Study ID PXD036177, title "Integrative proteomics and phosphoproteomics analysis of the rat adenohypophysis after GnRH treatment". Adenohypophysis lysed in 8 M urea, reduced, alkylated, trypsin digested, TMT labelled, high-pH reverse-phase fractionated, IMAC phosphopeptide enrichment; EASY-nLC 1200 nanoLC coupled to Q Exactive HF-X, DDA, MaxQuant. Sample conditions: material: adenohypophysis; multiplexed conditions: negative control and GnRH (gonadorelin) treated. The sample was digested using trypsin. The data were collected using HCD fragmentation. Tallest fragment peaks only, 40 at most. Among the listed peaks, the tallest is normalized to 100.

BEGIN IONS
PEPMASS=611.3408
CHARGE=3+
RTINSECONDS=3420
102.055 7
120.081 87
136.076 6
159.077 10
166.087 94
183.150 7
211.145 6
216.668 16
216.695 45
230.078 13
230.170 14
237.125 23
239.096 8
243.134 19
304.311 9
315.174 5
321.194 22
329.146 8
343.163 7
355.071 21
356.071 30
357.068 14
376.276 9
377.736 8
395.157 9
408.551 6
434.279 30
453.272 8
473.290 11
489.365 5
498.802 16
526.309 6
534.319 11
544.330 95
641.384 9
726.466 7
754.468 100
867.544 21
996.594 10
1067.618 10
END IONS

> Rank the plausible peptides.
- (+229.16)-AATAPLLEAVDNLSAF - near certain, 99%

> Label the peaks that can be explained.
Imm-E = 102.055 | Imm-F = 120.081 | internal SA = 159.077 | y1 = 166.087 | internal PL-CO = 183.150 | internal PL = 211.145 | internal DN = 230.078 | cleaved tag = 230.170 | y2 = 237.125 | internal LE = 243.134 | internal VDN = 329.146 | internal DNL = 343.163 | internal PLLE = 453.272 | b3 = 473.290 | b4 = 544.330 | b5 = 641.384 | b6 = 754.468 | b7 = 867.544 | b8 = 996.594

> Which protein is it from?
Talin 1 (Tln1, G3V852), residues 1609 to 1624 (other genes whose proteins hold it: 1).

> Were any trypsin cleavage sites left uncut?
No, none.

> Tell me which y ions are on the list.
y1 and y2.